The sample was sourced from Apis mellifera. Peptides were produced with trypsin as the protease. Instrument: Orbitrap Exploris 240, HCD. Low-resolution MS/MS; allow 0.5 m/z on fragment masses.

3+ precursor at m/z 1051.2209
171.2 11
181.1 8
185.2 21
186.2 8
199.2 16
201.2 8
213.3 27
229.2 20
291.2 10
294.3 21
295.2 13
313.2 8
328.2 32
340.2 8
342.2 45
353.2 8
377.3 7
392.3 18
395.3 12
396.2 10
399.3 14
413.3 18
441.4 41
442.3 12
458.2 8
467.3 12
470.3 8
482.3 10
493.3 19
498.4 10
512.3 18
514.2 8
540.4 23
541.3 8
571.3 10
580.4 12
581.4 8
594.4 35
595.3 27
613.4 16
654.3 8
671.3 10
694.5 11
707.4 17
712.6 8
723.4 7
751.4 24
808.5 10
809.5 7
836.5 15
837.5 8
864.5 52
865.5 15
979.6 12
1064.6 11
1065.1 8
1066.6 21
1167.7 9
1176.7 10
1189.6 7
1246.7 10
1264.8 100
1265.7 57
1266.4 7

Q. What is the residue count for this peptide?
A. 32 amino acid residues.

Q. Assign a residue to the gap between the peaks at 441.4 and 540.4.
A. Spacing 99.0 -> valine (V), residue mass 99.1.

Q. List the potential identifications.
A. IVEVVATPTNPPVTGQGNIPTSGNTLTTTGSK
Estimated probability: 0.99

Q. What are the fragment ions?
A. 185.2 a2; 213.3 b2; 291.2 y3; 342.2 b3; 392.3 y4; 413.3 a4; 441.4 b4; 442.3 b4 isotope; 493.3 y5; 540.4 b5; 541.3 b5 isotope; 594.4 y6; 694.5 b7-H2O; 707.4 y7; 712.6 b7; 808.5 y8; 979.6 y10; 1064.6 y22²⁺; 1066.6 y11; 1167.7 y12; 1246.7 y13-H2O; 1264.8 y13; 1265.7 y13 isotope

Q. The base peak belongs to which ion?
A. The peak at m/z 1264.8 is the ion y13, which here means the last 13 residues (PTSGNTLTTTGSK), charge 1+.

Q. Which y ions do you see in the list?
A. y3, y4, y5, y6, y7, y8, y10, y11, y12, y13 and y22.

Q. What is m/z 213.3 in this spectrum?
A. m/z 213.3, ion b2, the first 2 residues (IV), charge 1+.

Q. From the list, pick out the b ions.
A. b2, b3, b4, b5 and b7.